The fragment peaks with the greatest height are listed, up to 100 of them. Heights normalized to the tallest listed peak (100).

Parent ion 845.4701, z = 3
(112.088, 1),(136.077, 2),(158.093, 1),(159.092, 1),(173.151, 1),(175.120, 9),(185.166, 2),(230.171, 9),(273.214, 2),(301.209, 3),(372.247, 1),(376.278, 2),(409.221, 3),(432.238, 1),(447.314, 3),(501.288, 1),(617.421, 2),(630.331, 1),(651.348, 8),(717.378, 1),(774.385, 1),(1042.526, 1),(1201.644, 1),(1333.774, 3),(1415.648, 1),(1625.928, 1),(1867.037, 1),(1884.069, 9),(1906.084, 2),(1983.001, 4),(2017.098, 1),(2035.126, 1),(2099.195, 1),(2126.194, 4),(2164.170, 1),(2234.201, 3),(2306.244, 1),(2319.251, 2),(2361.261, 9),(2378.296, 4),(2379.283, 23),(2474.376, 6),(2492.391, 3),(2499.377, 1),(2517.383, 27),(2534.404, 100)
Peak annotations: [(175.12, "y_1 +R"), (409.22, "y_3 +AY"), (651.35, "y_5 +LE"), (1333.77, "y_9"), (2234.20, "y_18"), (301.21, "b_1 +(+229.16)-A"), (372.25, "b_2 +A"), (501.29, "b_3 +E"), (630.33, "b_4 +E"), (774.39, "b_6 +SG"), (1201.64, "b_10"), (1884.07, "b_14"), (2126.19, "b_16 +LE"), (158.09, "y_1-17"), (2017.10, "y_16-17"), (1867.04, "b_14-17"), (273.21, "a_1"), (2534.40, "precursor"), (112.09, "immonium R-17"), (136.08, "immonium Y"), (230.17, "cleaved tag")]
Leading candidate: (+229.16)-AAEESGVATRPIK(+229.16)DLEAYR
Conf.: 99%
Modifications: a TMT 6/10/11-plex tag on the N-terminus and a TMT 6/10/11-plex tag on K13; Intensity explained: 61%; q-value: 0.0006; From protein: Malic enzyme (NADP) (maeB, Q0KCX7); Residues: 414-432; Protein's organism: Cupriavidus necator; Precursor neutral mass: 2533.388 Da; Residues whose order the peaks leave open: S5-G6, V7-R10, P11-D14, L15-E16, A17-Y18

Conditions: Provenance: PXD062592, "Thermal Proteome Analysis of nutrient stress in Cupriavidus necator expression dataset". Sample source (organism): Cupriavidus necator H16. Sample conditions: strain: H16; material: cells. The digestion used trypsin. Instrument of acquisition: Q Exactive. These are deconvoluted peaks, so an ion of higher charge, the precursor included, can appear at its 1+ m/z.